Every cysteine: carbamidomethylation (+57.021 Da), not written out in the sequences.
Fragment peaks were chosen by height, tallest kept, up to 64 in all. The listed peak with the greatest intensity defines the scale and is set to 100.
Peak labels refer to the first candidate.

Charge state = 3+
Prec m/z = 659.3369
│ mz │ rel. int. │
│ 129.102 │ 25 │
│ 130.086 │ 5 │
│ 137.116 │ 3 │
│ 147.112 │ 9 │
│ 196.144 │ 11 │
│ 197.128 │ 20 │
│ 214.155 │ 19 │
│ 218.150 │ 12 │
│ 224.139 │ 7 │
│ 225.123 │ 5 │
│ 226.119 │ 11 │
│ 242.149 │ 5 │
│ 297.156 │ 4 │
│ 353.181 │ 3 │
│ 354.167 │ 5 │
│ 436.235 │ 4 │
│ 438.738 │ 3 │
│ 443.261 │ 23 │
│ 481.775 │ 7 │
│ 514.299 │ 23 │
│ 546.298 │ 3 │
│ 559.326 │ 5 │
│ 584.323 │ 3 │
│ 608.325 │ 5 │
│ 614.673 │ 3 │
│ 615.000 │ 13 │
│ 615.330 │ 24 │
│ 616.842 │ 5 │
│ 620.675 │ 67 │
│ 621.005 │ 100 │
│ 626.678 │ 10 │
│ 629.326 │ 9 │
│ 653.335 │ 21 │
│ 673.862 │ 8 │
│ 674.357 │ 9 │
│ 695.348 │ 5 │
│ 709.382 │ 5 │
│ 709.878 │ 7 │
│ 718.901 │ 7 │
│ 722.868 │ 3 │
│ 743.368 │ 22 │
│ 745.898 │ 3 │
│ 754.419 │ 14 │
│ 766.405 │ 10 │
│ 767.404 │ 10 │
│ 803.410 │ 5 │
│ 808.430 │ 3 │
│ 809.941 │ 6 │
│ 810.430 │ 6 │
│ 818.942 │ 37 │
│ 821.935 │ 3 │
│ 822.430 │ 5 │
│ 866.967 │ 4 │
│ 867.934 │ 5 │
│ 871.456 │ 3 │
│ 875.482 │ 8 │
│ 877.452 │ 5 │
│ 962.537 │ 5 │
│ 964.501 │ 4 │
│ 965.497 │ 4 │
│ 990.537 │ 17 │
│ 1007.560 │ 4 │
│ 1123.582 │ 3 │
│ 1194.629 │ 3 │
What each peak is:
- 129.102: y(1)-H2O
- 130.086: y(1)-NH3
- 147.112: y(1)
- 214.155: a(2)
- 218.150: y(2)
- 224.139: b(2)-H2O
- 225.123: b(2)-NH3
- 226.119: internal-PQ
- 242.149: b(2)
- 297.156: internal-APQ
- 353.181: b(3)-H2O
- 354.167: b(3)-NH3
- 436.235: y(8)²⁺
- 443.261: y(4)
- 514.299: y(5)
- 626.678: prec-H3PO4³⁺
- 629.326: y(6)
- 653.335: prec-H2O³⁺
- 695.348: b(6)-NH3
- 718.901: y(13)-H3PO4²⁺
- 743.368: y(7)
- 754.419: y(14)-H3PO4²⁺
- 803.410: y(14)²⁺
- 808.430: b(7)-NH3
- 818.942: y(15)-H3PO4²⁺
- 867.934: y(15)²⁺
- 871.456: y(8)
- 875.482: y(16)-H3PO4²⁺
- 1007.560: b(9)-H3PO4
Leading candidate: QLEANRLS[Phospho]LKNDAPQAK [99%]
Mods: phosphorylation on S8 | Formula: C80H139N26O30P | Theoretical neutral mass: 1974.9888 Da | Mass error: +0.0 ppm | Order taken from the database: Q1-L2, A4-L9, P14-Q15

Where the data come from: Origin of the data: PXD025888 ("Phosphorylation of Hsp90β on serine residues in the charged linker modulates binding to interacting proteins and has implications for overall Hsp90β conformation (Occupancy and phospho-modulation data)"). Sample organism: Homo sapiens. The data come from Orbitrap Fusion.